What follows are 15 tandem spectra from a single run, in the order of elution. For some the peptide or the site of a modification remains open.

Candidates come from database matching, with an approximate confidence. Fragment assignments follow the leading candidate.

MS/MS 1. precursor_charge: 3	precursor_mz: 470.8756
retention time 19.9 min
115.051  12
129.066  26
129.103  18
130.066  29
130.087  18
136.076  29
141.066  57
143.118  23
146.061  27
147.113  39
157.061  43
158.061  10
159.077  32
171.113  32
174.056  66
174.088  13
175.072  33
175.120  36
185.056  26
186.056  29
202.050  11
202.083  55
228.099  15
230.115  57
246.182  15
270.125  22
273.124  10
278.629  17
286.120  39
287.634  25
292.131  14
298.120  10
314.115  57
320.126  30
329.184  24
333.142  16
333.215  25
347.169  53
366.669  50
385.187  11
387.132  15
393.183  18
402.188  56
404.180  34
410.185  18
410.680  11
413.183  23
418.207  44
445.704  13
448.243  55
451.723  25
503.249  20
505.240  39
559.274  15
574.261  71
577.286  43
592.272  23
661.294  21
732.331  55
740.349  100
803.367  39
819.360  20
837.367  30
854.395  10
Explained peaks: 175.12 (y1 +R); 347.17 (y3 +GD); 174.09 (y3 2+); 115.05 (b2 +GG); 136.08 (Y immonium)
Match: GGGRGGGGGGYGGGGGDR selected as M+3, 35%
Measured neutral mass: 1409.605 Da (M+3 peak)

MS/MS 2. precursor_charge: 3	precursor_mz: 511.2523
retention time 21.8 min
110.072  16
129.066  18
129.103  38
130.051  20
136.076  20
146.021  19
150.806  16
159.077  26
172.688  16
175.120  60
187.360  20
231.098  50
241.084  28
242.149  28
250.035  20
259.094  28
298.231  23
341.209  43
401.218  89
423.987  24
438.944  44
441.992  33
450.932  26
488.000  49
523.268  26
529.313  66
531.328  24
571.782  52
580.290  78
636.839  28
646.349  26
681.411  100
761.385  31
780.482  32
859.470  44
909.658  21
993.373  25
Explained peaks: 175.12 (y1 +R); 401.22 (y3 +PE); 529.31 (y4 +K); 859.47 (y8); 523.27 (y10 2+ +GE); 580.29 (y11 2+ +N); 636.84 (y12 2+ +I); 259.09 (b2 +EE); 571.78 (y11-NH3 2+); 241.08 (b2-H2O); 231.10 (a2)
Match: EEINGEGSSVKPER selected as M+1, 99%
Explained intensity: 42%
Measured neutral mass: 1530.735 Da (M+1 peak)
Stretches of unproven order: G5-E6, G7-V10, P12-E13

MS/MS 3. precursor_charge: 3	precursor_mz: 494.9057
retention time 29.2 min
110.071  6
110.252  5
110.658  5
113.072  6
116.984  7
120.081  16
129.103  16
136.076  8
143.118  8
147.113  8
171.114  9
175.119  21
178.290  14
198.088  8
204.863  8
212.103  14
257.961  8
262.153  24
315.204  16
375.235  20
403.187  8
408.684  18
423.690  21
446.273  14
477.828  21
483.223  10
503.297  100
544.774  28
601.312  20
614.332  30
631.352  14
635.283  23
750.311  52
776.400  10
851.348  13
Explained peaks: 175.12 (y1 +R); 262.15 (y2 +S); 375.24 (y3 +L); 446.27 (y4 +A); 503.30 (y5 +G); 631.35 (y6 +Q); 635.28 (b5); 750.31 (b6 +D); 851.35 (b7 +T); 614.33 (y6-NH3); 120.08 (F immonium)
Match: FRESDDTQGALSR selected as M+1, 99%
Explained intensity: 54%
Measured neutral mass: 1481.695 Da (M+1 peak)
Stretches of unproven order: F1-D5

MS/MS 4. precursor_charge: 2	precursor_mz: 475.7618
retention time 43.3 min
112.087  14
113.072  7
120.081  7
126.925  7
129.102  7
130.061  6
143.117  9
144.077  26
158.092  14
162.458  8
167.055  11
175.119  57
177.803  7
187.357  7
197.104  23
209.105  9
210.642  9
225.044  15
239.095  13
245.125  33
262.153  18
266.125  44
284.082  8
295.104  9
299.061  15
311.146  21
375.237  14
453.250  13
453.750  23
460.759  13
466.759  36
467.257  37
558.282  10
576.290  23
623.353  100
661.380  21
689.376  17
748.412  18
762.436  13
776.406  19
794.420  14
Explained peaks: 175.12 (y1 +R); 262.15 (y2 +S); 375.24 (y3 +I); 623.35 (y5 +TF); 576.29 (b4); 689.38 (b5 +I); 776.41 (b6 +S); 158.09 (y1-NH3); 245.13 (y2-NH3); 762.44 (y6-NH3); 311.15 (b2-NH3); 558.28 (b4-H2O); 144.08 (a1); 661.38 (a5); 748.41 (a6); 466.76 (parent-H2O 2+); 112.09 (R-NH3 immonium); 120.08 (F immonium); 467.26 (parent-H2O 2+ M+1)
Match: [Carbamidomethyl]-NRTFISR, 55%
Measured neutral mass: 949.509 Da

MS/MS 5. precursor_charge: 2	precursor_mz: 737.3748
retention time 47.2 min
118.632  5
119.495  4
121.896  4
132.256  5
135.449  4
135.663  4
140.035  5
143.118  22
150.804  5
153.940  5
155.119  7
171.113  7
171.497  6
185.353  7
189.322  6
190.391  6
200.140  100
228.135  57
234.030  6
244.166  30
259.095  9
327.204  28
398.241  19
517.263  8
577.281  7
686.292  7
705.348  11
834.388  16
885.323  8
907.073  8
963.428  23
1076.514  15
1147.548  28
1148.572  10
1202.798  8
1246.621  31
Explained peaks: 244.17 (y2 +PK); 517.26 (y5 +SGE); 705.35 (y7 +ST); 834.39 (y8 +E); 963.43 (y9 +E); 1076.51 (y10 +L); 1147.55 (y11 +A); 1246.62 (y12 +V); 228.14 (b2 +[Carbamidomethyl]-AV); 327.20 (b3 +V); 398.24 (b4 +A); 200.14 (a2); 143.12 (int(VA-CO)); 171.11 (int(VA)); 259.10 (int(EE))
Match: [Carbamidomethyl]-AVVALEESTSGEPK, 65%
Measured neutral mass: 1472.735 Da

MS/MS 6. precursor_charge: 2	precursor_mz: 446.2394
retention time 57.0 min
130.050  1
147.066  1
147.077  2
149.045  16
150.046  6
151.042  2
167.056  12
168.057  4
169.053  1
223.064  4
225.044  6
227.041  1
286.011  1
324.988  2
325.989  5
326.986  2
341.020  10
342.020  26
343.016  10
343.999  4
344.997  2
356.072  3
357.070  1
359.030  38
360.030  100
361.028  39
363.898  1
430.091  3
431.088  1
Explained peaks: -
Match: unassigned
Measured neutral mass: 890.464 Da

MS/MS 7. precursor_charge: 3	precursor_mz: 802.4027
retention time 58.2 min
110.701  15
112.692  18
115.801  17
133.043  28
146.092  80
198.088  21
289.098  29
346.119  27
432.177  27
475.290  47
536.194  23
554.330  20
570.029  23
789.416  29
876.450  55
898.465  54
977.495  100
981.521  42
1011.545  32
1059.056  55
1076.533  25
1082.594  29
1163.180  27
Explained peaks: 475.29 (y4); 789.42 (y7 +NEA); 876.45 (y8 +S); 977.50 (y9 +T); 1059.06 (y20 2+); 289.10 (b2 +[Carbamidomethyl]-AC[Carbamidomethyl]); 346.12 (b3 +G); 898.47 (b8); 1011.55 (b9 +I); 1082.59 (b10 +A); 432.18 (int(TSNE)); 133.04 (C(cam) immonium)
Match: [Carbamidomethyl]-AC[Carbamidomethyl]GVTRPVIAC[Carbamidomethyl]SVTSNEASQLK, 35%
Measured neutral mass: 2404.186 Da

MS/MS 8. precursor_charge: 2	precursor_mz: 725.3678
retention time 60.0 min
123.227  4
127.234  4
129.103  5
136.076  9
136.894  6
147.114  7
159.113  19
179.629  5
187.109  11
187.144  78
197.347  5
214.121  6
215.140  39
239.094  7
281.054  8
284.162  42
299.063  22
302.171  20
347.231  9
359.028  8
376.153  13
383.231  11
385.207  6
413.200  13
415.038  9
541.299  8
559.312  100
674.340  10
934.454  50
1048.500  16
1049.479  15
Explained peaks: 147.11 (y1 +K); 347.23 (y3 +TV); 559.31 (y5 +PD); 674.34 (y6 +D); 934.45 (y8 +PY); 1048.50 (y9 +N); 215.14 (b2 +TL); 302.17 (b3 +S); 129.10 (y1-H2O); 541.30 (y5-H2O); 284.16 (b3-H2O); 383.23 (b4-H2O); 187.14 (a2); 159.11 (int(SV-CO)); 187.11 (int(SV)); 214.12 (int(VN)); 376.15 (int(PYD)); 136.08 (Y immonium)
Match: TLSVNPYDPDTVK selected as M+1, 99%
Explained intensity: 80%
Measured neutral mass: 1448.721 Da (M+1 peak)
Stretches of unproven order: T1-L2, P6-Y7, P9-D10, T11-V12

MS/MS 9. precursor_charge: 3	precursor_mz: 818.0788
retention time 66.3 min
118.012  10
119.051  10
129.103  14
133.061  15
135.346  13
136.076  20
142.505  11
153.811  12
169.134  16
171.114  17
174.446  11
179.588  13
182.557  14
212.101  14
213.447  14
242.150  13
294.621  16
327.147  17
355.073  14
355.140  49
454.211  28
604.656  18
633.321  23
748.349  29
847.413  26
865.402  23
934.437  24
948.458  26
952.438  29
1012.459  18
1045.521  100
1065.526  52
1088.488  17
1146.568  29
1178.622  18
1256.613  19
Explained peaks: 633.32 (y6); 748.35 (y7 +D); 847.41 (y8 +V); 948.46 (y9 +T); 1045.52 (y10 +P); 1146.57 (y11 +T); 865.40 (b8); 952.44 (b9 +S); 1065.53 (b10 +L); 1178.62 (b11 +L); 129.10 (y1-H2O); 1256.61 (y12-H2O); 934.44 (b9-H2O); 242.15 (int(LQ)); 136.08 (Y immonium)
Match: KTYNTAADSLLQTPTVDSENGVK, 90%
Explained intensity: 56%
Measured neutral mass: 2451.215 Da
Stretches of unproven order: K1-D8, S18-K23

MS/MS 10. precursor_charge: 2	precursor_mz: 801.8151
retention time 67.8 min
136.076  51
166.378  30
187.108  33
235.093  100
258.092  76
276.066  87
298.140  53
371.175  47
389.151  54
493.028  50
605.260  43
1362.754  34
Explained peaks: 235.09 (y2 +TD); 605.26 (y5 +PC[Carbamidomethyl]I); 276.07 (b2 +DC[Carbamidomethyl]); 389.15 (b3 +L); 258.09 (int(PC[Carbamidomethyl])); 371.18 (int(PC[Carbamidomethyl]I)); 136.08 (Y immonium)
Match: DC[Carbamidomethyl]LYANC[Carbamidomethyl]TPC[Carbamidomethyl]ITD, 90%
Explained intensity: 70%
Protein match: At2g46230/T3F17.12 (At2g46230, O82346)
Measured neutral mass: 1601.616 Da
Stretches of unproven order: D1-C2, Y4-T8, P9-I11, T12-D13

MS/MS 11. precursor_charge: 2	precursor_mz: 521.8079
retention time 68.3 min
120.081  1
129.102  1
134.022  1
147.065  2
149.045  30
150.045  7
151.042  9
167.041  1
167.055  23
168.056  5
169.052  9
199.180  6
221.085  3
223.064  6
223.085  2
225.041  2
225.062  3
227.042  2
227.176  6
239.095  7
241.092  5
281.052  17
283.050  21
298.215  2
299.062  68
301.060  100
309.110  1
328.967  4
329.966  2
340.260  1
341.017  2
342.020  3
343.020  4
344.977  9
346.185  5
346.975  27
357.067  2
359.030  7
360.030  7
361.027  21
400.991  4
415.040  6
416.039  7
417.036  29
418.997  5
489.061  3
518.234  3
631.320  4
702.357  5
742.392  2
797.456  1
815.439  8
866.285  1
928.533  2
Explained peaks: 346.19 (y3 +NRG); 518.23 (y5 +GD); 631.32 (y6 +L); 702.36 (y7 +A); 815.44 (y8 +L); 928.53 (y9 +L); 227.18 (b2 +IL); 340.26 (b3 +L); 199.18 (a2)
Match: ILLALGDNRG selected as M+1, 90%
Explained intensity: 7%
Measured neutral mass: 1041.601 Da (M+1 peak)
Stretches of unproven order: G6-D7, N8-G10

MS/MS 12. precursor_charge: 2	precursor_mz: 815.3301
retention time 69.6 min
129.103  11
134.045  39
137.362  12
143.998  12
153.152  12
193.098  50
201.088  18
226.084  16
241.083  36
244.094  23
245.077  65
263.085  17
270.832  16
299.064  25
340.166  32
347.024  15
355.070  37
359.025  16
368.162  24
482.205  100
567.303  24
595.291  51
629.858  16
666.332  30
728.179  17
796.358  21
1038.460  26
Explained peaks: 134.05 (y1 +D); 263.09 (y2 +E); 368.16 (b2 +[Carbamidomethyl]-YF); 482.21 (b3 +N); 595.29 (b4 +I); 666.33 (b5 +A); 1038.46 (b8 +ENE); 245.08 (y2-H2O); 193.10 (a1); 340.17 (a2); 201.09 (int(AE)); 226.08 (int(EN-H2O)); 244.09 (int(EN))
Match: [Carbamidomethyl]-YFNIAENEAEEED, 75%
Measured neutral mass: 1628.646 Da

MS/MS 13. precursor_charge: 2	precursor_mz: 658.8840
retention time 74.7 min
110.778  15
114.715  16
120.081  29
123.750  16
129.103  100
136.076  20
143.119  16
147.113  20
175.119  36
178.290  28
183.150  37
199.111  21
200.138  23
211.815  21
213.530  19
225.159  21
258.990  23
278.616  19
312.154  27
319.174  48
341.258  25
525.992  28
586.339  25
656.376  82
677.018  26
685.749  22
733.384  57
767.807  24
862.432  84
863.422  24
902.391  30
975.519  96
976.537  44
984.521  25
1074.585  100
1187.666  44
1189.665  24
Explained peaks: 175.12 (y1 +R); 319.17 (y3 +SG); 733.38 (y7); 862.43 (y8 +E); 975.52 (y9 +L); 1074.59 (y10 +V); 1187.67 (y11 +L); 341.26 (b3 +KLV); 225.16 (b2-NH3)
Match: KLVLESIVDSGR selected as M+1, 99%
Explained intensity: 39%
Measured neutral mass: 1315.753 Da (M+1 peak)
Stretches of unproven order: S6-D9, S10-G11

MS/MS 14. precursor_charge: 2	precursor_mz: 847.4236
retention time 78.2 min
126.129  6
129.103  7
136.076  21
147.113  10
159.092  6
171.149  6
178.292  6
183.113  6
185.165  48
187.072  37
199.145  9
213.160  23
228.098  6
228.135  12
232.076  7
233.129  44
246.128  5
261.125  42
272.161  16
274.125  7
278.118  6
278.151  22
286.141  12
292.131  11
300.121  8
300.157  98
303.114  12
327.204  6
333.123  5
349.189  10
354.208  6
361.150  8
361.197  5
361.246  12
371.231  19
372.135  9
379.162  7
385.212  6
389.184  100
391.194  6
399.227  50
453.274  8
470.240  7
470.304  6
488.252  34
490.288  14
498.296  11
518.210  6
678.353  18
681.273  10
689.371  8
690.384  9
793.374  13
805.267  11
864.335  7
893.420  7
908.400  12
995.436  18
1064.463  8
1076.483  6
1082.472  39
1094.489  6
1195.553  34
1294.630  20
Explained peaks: 147.11 (y1 +K); 361.25 (y3 +TI); 490.29 (y4 +E); 678.35 (y6 +GM); 793.37 (y7 +D); 908.40 (y8 +D); 995.44 (y9 +S); 1082.47 (y10 +S); 1195.55 (y11 +L); 1294.63 (y12 +V); 187.07 (b2 +GE); 300.16 (b3 +I); 399.23 (b4 +V); 498.30 (b5 +V); 129.10 (y1-H2O); 1064.46 (y10-H2O); 272.16 (a3); 371.23 (a4)
Match: GEIVVLSSDDGMETIK selected as M+1, 99%
Explained intensity: 41%
Measured neutral mass: 1692.833 Da (M+1 peak)
Stretches of unproven order: G1-E2, G11-M12, T14-I15

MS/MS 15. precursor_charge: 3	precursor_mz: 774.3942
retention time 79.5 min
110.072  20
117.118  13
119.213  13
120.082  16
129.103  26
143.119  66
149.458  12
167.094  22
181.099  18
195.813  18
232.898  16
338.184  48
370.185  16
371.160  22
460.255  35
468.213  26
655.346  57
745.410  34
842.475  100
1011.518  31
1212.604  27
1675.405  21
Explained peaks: 460.26 (y4); 745.41 (y7 +TAL); 842.48 (y8 +P); 1212.60 (y12); 655.35 (y13 2+ +P); 338.18 (b3 +SLH); 371.16 (int(PASD)); 468.21 (int(PPASD)); 110.07 (H immonium)
Match: SLHISMNLDPPASDPTALPSTR selected as M+1, 90%
Explained intensity: 56%
Measured neutral mass: 2320.161 Da (M+1 peak)
Stretches of unproven order: S1-H3, I4-D9, P11-D14, T16-L18, P19-R22

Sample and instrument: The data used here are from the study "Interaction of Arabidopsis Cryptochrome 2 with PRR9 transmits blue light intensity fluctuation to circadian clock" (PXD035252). The analysed material came from Arabidopsis thaliana. Sample conditions: genotype: PRR9:PRR9-GFP transgenic; material: seedlings; treatment: blue light 40 µmol m-2 s-1; time: 5 h blue light from ZT0 (ZT5); medium: MS medium with 3% sucrose; extract: GFP-Trap immunoprecipitation of PRR9-GFP, on-bead trypsin digest. Digestion was done with trypsin. Mass spectrometer Orbitrap Fusion Lumos, fragmentation HCD.